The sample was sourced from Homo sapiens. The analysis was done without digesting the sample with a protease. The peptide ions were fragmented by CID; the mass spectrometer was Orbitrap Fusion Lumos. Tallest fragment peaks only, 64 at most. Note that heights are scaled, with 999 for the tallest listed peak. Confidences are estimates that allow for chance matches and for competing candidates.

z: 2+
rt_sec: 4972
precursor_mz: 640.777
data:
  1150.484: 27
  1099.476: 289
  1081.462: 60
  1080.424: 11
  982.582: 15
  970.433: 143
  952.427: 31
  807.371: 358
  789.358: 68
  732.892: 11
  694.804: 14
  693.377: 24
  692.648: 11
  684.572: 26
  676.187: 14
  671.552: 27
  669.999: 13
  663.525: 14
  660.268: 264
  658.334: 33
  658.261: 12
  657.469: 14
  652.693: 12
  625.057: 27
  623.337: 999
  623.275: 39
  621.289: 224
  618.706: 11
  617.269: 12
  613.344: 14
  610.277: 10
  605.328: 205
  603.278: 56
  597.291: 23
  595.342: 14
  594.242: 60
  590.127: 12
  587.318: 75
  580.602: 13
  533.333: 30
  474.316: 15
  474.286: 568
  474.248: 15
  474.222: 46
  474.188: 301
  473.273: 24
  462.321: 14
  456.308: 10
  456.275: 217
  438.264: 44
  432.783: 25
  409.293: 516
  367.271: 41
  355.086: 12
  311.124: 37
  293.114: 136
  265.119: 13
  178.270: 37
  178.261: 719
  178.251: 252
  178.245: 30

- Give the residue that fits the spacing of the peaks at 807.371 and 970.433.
  The difference is 163.062, which corresponds to tyrosine (Y), residue mass 163.063.

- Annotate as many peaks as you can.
  311.124 = y2; 474.188 = y3; 660.268 = y4; 1080.424 = y8; 474.222 = b5; 621.289 = b6; 807.371 = b7; 970.433 = b8; 1099.476 = b9; 293.114 = y2-H2O; 603.278 = b6-H2O; 789.358 = b7-H2O; 952.427 = b8-H2O; 1081.462 = b9-H2O

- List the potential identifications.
  1. SIGTDFWYEY, probability 99%